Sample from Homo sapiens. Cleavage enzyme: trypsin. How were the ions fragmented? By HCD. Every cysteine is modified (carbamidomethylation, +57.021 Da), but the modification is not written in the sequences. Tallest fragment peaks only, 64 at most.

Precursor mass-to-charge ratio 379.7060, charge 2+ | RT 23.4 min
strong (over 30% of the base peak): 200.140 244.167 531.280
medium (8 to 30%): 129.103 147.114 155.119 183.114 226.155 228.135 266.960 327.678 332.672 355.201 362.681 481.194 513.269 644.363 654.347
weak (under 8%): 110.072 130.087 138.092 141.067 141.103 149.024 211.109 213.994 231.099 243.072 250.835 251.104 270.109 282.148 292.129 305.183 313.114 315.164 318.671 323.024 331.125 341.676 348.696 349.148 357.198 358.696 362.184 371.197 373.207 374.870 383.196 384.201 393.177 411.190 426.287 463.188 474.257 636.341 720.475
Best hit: NLGTEPK
Conf.: 0.99
Modifications: none | Formula: C32H55N9O12 | Matched intensity: 69% | Protein match: DNA repair protein XRCC4 (XRCC4, Q13426) | Position in protein: 279-285 | Taxon: Homo sapiens | Observed mass: 757.397 Da | Stretches of unproven order: none
What each peak is:
- y1-H2O, 129.103
- y1-NH3, 130.087
- y1, 147.114
- a2, 200.140
- b2-NH3, 211.109
- y2-H2O, 226.155
- b2, 228.135
- int(TE), 231.099
- y2, 244.167
- y3-H2O, 355.201
- parent-NH3++, 371.197
- y3, 373.207
- y4, 474.257
- y5-H2O, 513.269
- y5, 531.280
- y6, 644.363